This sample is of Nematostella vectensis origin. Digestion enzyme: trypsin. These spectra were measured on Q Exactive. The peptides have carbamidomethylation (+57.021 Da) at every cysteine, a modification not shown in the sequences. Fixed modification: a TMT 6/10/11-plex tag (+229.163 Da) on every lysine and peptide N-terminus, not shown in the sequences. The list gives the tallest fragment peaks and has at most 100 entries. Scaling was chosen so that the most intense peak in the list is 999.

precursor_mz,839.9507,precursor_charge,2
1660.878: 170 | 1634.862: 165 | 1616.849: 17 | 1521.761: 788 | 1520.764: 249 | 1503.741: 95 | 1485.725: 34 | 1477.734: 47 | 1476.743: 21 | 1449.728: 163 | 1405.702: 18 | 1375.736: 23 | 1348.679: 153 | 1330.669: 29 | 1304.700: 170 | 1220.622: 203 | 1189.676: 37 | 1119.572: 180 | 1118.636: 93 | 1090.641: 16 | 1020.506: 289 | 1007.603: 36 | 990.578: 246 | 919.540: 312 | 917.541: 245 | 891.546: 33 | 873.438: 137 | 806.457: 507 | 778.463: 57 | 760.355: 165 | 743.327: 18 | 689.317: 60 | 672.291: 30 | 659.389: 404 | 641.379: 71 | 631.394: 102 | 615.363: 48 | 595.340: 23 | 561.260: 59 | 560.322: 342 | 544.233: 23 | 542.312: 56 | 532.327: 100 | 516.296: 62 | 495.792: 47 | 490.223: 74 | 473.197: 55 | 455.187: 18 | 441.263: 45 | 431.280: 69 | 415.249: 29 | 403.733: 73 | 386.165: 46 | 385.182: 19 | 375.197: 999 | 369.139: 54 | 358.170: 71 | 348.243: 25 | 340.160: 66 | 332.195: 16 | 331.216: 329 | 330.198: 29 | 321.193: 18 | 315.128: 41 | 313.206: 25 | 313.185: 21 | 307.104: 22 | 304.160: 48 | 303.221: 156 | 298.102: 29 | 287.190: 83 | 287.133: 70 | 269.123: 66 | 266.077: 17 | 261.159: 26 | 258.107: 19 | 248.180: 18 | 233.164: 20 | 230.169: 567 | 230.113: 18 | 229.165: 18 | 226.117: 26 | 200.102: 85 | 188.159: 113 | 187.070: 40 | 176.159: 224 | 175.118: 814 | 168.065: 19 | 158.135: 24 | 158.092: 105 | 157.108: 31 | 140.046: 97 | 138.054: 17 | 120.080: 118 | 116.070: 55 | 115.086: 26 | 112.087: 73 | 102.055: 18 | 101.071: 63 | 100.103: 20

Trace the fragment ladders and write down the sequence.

Charge 2+ and m/z 839.9507 put the neutral mass of the precursor at 1677.887 Da.

For the y series, read from the C-terminus and start from water plus a proton (19.018):
y1 175.118: +156.100 = R
y2 304.160: +129.042 = E
y3 375.197: +71.037 = A
y4 490.223: +115.026 = D
y5 561.260: +71.037 = A
y6 689.317: +128.057 = Q
y7 760.355: +71.038 = A
y8 873.438: +113.083 = L/I
y9 1020.506: +147.068 = F
y10 1119.572: +99.066 = V
y11 1220.622: +101.050 = T
y12 1348.679: +128.057 = Q
Intact peptide (MH+) less the final y ion: 330.22 = T with the terminal +229.16

The b series is read from the N-terminus and starts from a proton (1.007):
b1 331.216: +330.209 = T with the terminal +229.16
b3 560.322: +229.106 = a gap, perhaps Q + T
b4 659.389: +99.067 = V
b5 806.457: +147.068 = F
b6 919.540: +113.083 = L/I
b7 990.578: +71.038 = A
b8 1118.636: +128.058 = Q
b9 1189.676: +71.040 = A
b10 1304.700: +115.024 = D
b11 1375.736: +71.036 = A
From the final b ion to the whole peptide (MH+ minus water): 285.15 = a gap, perhaps E + R, or V + W

Record: peptide TQTVFLAQADAER, matched; mass 1677.889 Da, calculated. The mass differences alone cannot distinguish L from I.

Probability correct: 0.99
Peak assignments: {"immonium Q": 101.071, "immonium E": 102.055, "immonium R-17": 112.087, "immonium F": 120.080, "y1-18": 157.108, "y1-17": 158.092, "y1": 175.118, "int(AD)": 187.070, "int(AQ)": 200.102, "int(QT)": 230.113, "cleaved tag": 230.169, "int(FL-28)": 233.164, "int(ADA)": 258.107, "int(FL)": 261.159, "y2-17": 287.133, "a1": 303.221, "y2": 304.160, "int(LAQ)": 313.185, "int(QAD)": 315.128, "b1": 331.216, "int(FLA)": 332.195, "y3-17": 358.170, "y3": 375.197, "int(AQAD)": 386.165, "a2": 431.280, "b2-18": 441.263, "y4-17": 473.197, "y4": 490.223, "a3": 532.327, "b3-18": 542.312, "y5-17": 544.233, "b3": 560.322, "y5": 561.260, "a4": 631.394, "b4-18": 641.379, "b4": 659.389, "y6-17": 672.291, "y6": 689.317, "y7-17": 743.327, "y7": 760.355, "a5": 778.463, "b5": 806.457, "y8": 873.438, "a6": 891.546, "b6": 919.540, "b7": 990.578, "y9": 1020.506, "a8": 1090.641, "b8": 1118.636, "y10": 1119.572, "b9": 1189.676, "y11": 1220.622, "b10": 1304.700, "y12-18": 1330.669, "y12": 1348.679, "b11": 1375.736}